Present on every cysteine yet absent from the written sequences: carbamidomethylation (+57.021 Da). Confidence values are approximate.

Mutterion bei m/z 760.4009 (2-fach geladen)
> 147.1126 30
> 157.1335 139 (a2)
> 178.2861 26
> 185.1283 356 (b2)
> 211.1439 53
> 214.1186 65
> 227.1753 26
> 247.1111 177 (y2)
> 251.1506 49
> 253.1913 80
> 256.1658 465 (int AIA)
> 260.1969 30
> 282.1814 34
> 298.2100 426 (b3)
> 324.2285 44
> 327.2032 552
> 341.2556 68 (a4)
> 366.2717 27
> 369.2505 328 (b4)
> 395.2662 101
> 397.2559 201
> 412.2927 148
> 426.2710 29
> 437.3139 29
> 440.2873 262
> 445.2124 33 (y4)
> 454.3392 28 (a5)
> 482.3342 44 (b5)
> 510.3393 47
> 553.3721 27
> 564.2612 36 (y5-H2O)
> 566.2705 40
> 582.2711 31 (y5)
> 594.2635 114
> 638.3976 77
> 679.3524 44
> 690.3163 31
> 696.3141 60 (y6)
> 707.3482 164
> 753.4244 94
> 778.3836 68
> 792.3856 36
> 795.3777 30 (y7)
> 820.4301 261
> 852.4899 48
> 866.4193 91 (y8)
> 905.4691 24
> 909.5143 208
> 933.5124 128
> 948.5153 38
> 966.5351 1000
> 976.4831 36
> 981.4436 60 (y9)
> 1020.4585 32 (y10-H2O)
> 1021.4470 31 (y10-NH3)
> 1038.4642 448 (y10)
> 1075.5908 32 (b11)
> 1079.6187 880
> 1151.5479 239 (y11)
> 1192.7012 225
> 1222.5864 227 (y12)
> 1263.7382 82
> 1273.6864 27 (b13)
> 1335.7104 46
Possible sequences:
1. LAIALGDAVNHPTPM: 0.99
Modified residues: none | Error: +0.5 ppm | Intensity explained: 38% | Protein's organism: Mus musculus | Order taken from the database: L1-A2, P12-T13, P14-M15

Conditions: Origin (species): Mus musculus. Mouse spermatogonial stem cells were differentiated in vitro for 48 h by co-culture with testicular somatic cells, and lysates were used for pull-down with biotinylated histone H3 peptides. Unmodified H3, H3K9me2 and H3S10ph peptide baits (three replicates each) were compared to identify modification-specific binding proteins. Recorded for this sample: strain: EGFP-SSC cell line; material: spermatogonial stem cell lysate; treatment: H3S10ph peptide bait; time: 48 h differentiation co-culture; extract: biotin-streptavidin peptide pull-down, on-bead digest. For digestion, trypsin was used. The measurements were made on Orbitrap Fusion Lumos. These are deconvoluted peaks, so an ion of higher charge, the precursor included, can appear at its 1+ m/z.